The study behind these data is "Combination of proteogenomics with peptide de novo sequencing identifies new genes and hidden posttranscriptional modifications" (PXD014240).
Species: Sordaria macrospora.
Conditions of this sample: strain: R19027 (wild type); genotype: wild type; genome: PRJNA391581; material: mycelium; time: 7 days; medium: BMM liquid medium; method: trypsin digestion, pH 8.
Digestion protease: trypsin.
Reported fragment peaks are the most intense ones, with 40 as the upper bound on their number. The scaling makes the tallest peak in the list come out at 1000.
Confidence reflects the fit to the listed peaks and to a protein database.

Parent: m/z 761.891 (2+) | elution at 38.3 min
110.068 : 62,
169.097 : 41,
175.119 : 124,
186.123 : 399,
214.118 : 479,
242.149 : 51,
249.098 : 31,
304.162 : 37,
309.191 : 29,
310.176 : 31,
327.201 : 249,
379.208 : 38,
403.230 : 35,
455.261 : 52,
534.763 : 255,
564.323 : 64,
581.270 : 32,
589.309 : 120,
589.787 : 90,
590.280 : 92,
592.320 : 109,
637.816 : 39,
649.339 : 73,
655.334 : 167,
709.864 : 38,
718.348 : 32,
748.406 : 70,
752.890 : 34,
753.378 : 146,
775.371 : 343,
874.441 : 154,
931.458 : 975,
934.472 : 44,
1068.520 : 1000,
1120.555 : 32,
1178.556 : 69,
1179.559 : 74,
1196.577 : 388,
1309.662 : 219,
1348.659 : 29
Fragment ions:
ion	m/z
y(1) +R	175.119
y(2) +E	304.162
y(3) +V	403.230
y(4) +W	589.309
y(5) +E	718.348
y(6) +G	775.371
y(7) +V	874.441
y(8) +G	931.458
y(9) +H	1068.520
y(9)++	534.763
y(10) +Q	1196.577
y(11) +L	1309.662
y(11)++	655.334
b(2) +NV	214.118
b(3) +L	327.201
b(4) +Q	455.261
b(5) +H	592.320
b(6) +G	649.339
b(7) +V	748.406
b(9) +GE	934.472
b(10) +W	1120.555
b(12) +VE	1348.659
y(10)-NH3	1179.559
y(10)-H2O++	589.787
y(10)-NH3++	590.280
b(3)-H2O	309.191
b(3)-NH3	310.176
a(2)	186.123
a(5)	564.323
prec-H2O++	752.890
prec-NH3++	753.378
int LQ	242.149
int LQH	379.208
Shortlist:
  NVLQHGVGEWVER (0.99)
Modified residues: none; Share of listed intensity explained: 95%; Bond coverage: 11 of 12; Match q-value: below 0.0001; Protein match: Phytanoyl-CoA dioxygenase family protein (SMACR_03481, A0A8S8ZXQ5); Stretches of unproven order: N1-V2